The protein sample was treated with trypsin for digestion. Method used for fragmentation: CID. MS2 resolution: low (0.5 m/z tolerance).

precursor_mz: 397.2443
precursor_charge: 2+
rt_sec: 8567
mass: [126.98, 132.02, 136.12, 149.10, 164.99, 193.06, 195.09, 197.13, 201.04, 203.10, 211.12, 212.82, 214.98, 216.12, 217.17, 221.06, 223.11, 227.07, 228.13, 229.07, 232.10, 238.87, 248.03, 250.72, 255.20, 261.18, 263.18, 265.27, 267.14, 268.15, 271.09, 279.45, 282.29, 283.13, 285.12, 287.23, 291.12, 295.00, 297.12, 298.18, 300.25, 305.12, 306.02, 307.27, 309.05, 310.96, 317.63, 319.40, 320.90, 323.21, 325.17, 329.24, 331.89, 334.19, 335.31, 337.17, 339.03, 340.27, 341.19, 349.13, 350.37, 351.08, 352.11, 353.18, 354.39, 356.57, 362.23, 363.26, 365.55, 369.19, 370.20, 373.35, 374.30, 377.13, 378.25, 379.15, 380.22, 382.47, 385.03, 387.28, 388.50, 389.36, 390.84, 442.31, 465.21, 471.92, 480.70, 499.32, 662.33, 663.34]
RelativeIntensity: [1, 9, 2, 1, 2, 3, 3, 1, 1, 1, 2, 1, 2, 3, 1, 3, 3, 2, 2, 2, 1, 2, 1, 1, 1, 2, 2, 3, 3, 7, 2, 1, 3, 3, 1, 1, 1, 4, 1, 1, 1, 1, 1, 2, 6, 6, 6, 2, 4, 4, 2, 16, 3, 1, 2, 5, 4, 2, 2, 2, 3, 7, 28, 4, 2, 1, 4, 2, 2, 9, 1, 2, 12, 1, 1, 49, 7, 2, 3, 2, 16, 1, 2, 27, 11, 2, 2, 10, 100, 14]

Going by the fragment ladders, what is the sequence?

With a charge of 2+, the precursor at m/z 397.2443 amounts to 792.474 Da as a neutral molecule.

From the C-terminus, the y series, with water plus one proton (19.018) as its origin:
y1 132.02: +113.00 = L/I
y3 352.11: +220.09 = a gap that fits G + Y (order open)
y4 465.21: +113.10 = L/I
MH+ - last y ion: 328.27 = an unresolved gap

Beginning at a proton (1.007), read the b ions from the N-terminus:
b2 216.12: +215.11 = a gap that fits K/Q + S, or N + T (order open)
b3 329.24: +113.12 = L/I
b4 442.31: +113.07 = L/I
b5 499.32: +57.01 = G
b6 662.33: +163.01 = Y
Step from the last b ion to MH+ less water: 113.14 = L/I

These singly charged ions give only part of the sequence: [215.11]LLGYL. Read L as L or I.

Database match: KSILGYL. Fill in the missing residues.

KS weighs 215.127, for the gap of 215.11.
Peptide mass: 792.475 Da (calculated).

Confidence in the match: 0.95
Interpreted peaks: 132.02 [y(1)]; 136.12 [Imm-Y]; 216.12 [b(2)]; 329.24 [b(3)]; 352.11 [y(3)]; 353.18 [y(3) 13C]; 388.50 [precursor-H2O(2+)]; 442.31 [b(4)]; 465.21 [y(4)]; 499.32 [b(5)]; 662.33 [b(6)]; 663.34 [b(6) 13C]